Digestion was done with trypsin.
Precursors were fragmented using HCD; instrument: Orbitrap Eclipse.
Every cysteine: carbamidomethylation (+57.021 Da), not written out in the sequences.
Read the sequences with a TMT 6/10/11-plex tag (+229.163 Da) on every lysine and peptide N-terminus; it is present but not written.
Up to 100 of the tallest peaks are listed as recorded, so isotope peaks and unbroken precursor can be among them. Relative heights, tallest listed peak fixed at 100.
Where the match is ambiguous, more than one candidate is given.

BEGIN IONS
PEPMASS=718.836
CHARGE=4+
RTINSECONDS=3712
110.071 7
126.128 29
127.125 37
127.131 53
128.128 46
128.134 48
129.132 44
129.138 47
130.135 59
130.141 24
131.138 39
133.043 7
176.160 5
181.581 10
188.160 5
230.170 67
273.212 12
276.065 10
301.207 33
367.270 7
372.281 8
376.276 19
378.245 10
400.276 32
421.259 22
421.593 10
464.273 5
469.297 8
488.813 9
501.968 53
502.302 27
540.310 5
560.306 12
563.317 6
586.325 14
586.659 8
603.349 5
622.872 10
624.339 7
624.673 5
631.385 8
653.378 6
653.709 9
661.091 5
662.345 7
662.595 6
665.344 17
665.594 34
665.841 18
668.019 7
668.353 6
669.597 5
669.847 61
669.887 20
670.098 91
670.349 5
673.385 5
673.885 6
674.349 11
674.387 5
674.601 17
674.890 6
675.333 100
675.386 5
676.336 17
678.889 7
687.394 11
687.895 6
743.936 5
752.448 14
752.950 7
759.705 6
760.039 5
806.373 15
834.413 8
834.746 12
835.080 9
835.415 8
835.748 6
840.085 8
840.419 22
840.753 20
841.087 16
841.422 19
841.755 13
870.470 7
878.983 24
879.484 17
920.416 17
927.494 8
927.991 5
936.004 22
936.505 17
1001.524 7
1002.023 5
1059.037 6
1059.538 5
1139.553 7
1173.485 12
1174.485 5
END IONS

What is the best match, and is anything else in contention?
AVCDMNS[Phospho]S[Phospho]DIEERNEKK
Match confidence: 0.99

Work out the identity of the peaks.
675.33	b4
230.17	intact tag
130.14	reporter ion
501.97	y8+++
127.13	reporter ion
128.13	reporter ion
129.14	reporter ion
128.13	reporter ion
129.13	reporter ion
131.14	reporter ion
127.13	reporter ion
301.21	b1
400.28	b2
126.13	reporter ion
502.30	y8+++ isotope
130.14	reporter ion
421.26	y6+++
376.28	y1
920.42	b6
676.34	b4 isotope
806.37	b5
752.45	y8++
273.21	a1
560.31	b3
687.39	y7-NH3++
622.87	y6-NH3++
421.59	y6+++ isotope
378.25	y5+++
488.81	y4++
372.28	a2
631.39	y6++
752.95	y8++ isotope
133.04	imm C(cam)
367.27	y2++
687.90	y7-NH3++ isotope
464.27	y7+++
743.94	y8-NH3++
540.31	y9+++

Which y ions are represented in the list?
y1, y2, y4, y5, y6, y7, y8 and y9.

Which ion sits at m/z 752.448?
The annotation at m/z 752.448 is y8++, which stands for the last 8 residues (IEERNEKK), charge 2+.

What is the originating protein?
CCR4-NOT transcription complex subunit 4, putative (PF3D7_1235300, Q8I569), residues 67 to 83.